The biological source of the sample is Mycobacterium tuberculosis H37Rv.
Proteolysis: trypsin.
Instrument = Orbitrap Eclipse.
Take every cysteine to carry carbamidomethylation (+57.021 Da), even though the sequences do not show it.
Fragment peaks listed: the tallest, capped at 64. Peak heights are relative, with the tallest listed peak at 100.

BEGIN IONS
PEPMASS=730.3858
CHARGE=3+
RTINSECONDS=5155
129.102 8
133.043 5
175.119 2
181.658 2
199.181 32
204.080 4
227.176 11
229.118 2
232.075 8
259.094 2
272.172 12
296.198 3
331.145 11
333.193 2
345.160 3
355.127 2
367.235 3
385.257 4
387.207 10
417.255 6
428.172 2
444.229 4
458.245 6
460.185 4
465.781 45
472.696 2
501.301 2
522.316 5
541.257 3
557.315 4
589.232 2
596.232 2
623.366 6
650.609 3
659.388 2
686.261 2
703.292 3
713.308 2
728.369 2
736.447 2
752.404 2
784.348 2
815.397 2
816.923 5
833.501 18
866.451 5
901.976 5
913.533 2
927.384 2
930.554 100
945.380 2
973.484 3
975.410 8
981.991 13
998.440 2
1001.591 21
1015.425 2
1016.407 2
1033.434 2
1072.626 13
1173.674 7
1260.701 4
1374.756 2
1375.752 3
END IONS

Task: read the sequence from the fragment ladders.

Precursor (3+) at m/z 730.3858: neutral mass 2188.136 Da.

The y ions, taken from the C-terminus, build up from water plus a proton (19.018):
y1 175.119: +156.101 = R
y2 272.172: +97.053 = P
y3 385.257: +113.085 = L/I
y4 522.316: +137.059 = H
y5 623.366: +101.050 = T
y6 736.447: +113.081 = L/I
y7 833.501: +97.054 = P
y8 930.554: +97.053 = P
y9 1001.591: +71.037 = A
y10 1072.626: +71.035 = A
y11 1173.674: +101.048 = T
y12 1260.701: +87.027 = S
y13 1374.756: +114.055 = N
Whole peptide (MH+) minus the last y ion: 814.39 = unidentified residues

b ions: N-terminus first, starting mass one proton (1.007):
b2 227.176: +226.169 = a gap consistent with L/I + L/I
b3 387.207: +160.031 = C(+57.02)
b4 458.245: +71.038 = A
b5 557.315: +99.070 = V
b7 815.397: +258.082 = a gap consistent with E + E

Putting the steps together: <226.169>CAV<258.082>NSTAAPPLTHLPR. This is not a full sequence. I and L are not distinguished.

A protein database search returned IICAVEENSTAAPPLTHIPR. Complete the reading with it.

II accounts for the 226.169 gap (calc. 226.168).
EE accounts for the 258.082 gap (calc. 258.085).
The peptide's calculated mass is 2188.131 Da.

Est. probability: 99%
Fragment ions:
133.043,imm(C(cam))
175.119,y1
199.181,a2
204.080,int(CA-CO)
227.176,b2
229.118,int(VE)
232.075,int(CA)
259.094,int(EE)
272.172,y2
331.145,int(CAV)
345.160,int(ICA)
385.257,y3
387.207,b3
417.255,y7^2+
444.229,int(ICAV)
458.245,b4
460.185,int(CAVE)
465.781,y8^2+
501.301,y9^2+
522.316,y4
557.315,b5
623.366,y5
659.388,int(PPLTHI)
736.447,y6
752.404,y14^2+
815.397,b7
816.923,y15^2+
833.501,y7
866.451,y16^2+
901.976,y17^2+
913.533,y8-NH3
930.554,y8
973.484,y18-NH3^2+
981.991,y18^2+
1001.591,y9
1072.626,y10
1173.674,y11
1260.701,y12
1374.756,y13
1375.752,y13 iso1